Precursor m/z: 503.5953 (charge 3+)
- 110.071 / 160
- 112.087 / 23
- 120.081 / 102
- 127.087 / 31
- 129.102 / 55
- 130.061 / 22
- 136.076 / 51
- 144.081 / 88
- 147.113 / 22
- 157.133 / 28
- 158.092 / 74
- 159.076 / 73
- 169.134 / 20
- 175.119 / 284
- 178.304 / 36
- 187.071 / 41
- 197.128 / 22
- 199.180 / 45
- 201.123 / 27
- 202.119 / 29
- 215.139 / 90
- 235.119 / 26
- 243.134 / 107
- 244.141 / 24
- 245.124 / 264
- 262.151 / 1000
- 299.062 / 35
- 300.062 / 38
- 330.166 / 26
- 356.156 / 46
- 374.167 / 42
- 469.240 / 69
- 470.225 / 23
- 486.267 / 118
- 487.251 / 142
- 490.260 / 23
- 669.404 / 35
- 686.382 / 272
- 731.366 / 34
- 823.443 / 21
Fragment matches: y1 +R at 175.119; y4 +TVD at 490.260; y6 +PV at 686.382; y7 +H at 823.443; b2 +DA at 187.071; y1-17 at 158.092; a2 at 159.076; immonium H at 110.071; immonium R-17 at 112.087
Interpretation: DAILDGTHPVTVDR (confidence 90%)
Molecular formula: C64H105N19O23 | Monoisotopic mass: 1507.7631 Da | Bonds covered: 5 of 13 | From protein: Talin-2 (O3P69_000954, A0AAW0UWY4) | Position in protein: 226-239 | Residues whose order the peaks leave open: D1-A2, I3-T7, P9-V10, T11-D13

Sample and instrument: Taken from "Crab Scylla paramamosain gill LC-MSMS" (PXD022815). Material from Scylla paramamosain was analysed. Protease: trypsin. Data were collected with HCD fragmentation on Orbitrap Fusion Lumos.